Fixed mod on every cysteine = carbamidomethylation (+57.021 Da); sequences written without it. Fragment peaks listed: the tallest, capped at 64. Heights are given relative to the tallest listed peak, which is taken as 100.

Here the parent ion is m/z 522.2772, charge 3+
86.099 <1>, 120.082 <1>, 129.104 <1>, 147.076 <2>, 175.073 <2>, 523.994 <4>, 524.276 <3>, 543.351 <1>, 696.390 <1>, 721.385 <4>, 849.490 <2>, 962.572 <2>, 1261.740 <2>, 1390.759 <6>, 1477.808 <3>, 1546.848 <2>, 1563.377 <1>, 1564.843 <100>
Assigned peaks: y7 (721.385), y8 (849.490), y9 (962.572), y12 (1261.740), y13 (1390.759), y14 (1477.808), b2 (175.073), y1-18 (129.104), a2 (147.076), imm. L/I (86.099), imm. F (120.082)
Likeliest peptide: SSEDALLKDAVAAFK
ID confidence: good, 90%
Alternative assignments: none close
Modifications: none | Chemical formula: C69H113N17O24 | Mass error: -3.0 ppm | Intensity explained: 18% | Bonds covered: 6 of 14 | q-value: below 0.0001 | Precursor neutral mass: 1563.810 Da

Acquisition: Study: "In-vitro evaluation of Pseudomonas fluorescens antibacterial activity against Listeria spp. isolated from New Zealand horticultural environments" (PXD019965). Organism of origin: Pseudomonas fluorescens. The sample: material: cells; medium: BHI broth; time: 24 h growth; extract: whole-cell lysate, tryptic digest. Peptides were generated by digestion with trypsin. The mass spectrometer used for acquisition was TripleTOF 6600.